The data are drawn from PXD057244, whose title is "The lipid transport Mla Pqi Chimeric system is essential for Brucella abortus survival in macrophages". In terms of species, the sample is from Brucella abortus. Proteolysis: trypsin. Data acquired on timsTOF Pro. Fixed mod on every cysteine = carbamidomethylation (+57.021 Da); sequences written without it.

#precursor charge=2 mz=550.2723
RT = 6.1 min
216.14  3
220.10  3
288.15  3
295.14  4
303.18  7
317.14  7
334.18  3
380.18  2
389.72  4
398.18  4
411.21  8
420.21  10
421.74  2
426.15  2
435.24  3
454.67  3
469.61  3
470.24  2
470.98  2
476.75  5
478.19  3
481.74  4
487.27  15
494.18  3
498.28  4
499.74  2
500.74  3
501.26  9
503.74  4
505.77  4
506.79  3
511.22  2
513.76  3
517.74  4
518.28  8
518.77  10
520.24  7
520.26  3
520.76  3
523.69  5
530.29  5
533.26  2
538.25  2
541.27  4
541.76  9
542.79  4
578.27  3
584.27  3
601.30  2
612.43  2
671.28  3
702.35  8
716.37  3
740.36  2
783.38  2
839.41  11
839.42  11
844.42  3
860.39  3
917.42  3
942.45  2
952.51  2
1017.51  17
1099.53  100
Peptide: M[+15.9949]LHTNPQSR - very high
Molecular formula: C44H74N16O15S | Share of listed intensity explained: 48% | Cleavages seen: 5 of 8 | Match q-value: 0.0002 | Source protein: Thymidylate synthase (thyA, Q57CA9) | Species: Brucella abortus | Measured neutral mass: 1098.530 Da | Residues whose order the peaks leave open: P6-R9
Matched peaks: b3-H2O (380.18), b3 (398.18), y7-H2O++ (411.21), y7++ (420.21), y4-NH3 (470.24), y8++ (476.75), y4 (487.27), p-H2O++ (541.27), p-NH3++ (541.76), y5-NH3 (584.27), y5 (601.30), y6 (702.35), y7 (839.41), y8 (952.51), p (1099.53)